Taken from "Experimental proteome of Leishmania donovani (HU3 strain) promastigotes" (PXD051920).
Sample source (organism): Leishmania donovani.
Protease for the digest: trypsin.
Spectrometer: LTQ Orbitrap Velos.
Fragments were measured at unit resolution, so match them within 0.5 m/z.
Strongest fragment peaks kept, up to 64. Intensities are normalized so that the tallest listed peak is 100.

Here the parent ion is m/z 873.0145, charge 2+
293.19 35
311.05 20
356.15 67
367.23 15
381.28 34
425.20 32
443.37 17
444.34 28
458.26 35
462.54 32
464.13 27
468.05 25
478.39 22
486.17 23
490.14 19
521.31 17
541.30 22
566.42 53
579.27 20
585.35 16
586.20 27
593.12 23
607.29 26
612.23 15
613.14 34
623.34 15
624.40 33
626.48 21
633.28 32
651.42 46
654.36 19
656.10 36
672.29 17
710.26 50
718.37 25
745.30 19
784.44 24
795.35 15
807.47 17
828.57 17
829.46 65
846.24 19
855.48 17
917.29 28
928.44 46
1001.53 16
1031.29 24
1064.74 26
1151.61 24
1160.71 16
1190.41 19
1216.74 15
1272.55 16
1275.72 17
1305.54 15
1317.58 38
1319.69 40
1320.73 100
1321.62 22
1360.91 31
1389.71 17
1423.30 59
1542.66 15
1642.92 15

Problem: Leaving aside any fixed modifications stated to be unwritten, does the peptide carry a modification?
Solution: No, none to report.

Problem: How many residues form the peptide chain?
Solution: It has 18 residues.

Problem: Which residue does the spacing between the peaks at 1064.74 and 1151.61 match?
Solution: Difference 86.87, in line with serine (S) (residue mass 87.03).

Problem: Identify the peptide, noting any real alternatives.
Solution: IAAAVPASHAATVTVPLR
ID confidence: near certain

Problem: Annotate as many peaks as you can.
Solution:
y5 585.35
y10 1064.74
y11 1151.61
y12++ 612.23
y13 1319.69
y14++ 710.26
b13 1160.71
b15 1360.91
y3-H2O 367.23
a7 566.42

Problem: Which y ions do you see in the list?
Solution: y5, y10, y11, y12, y13 and y14.

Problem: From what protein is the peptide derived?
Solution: Hypothetical_protein_conserved (LDBPK_150720, A0A3S7WTE7), residues 372 to 389.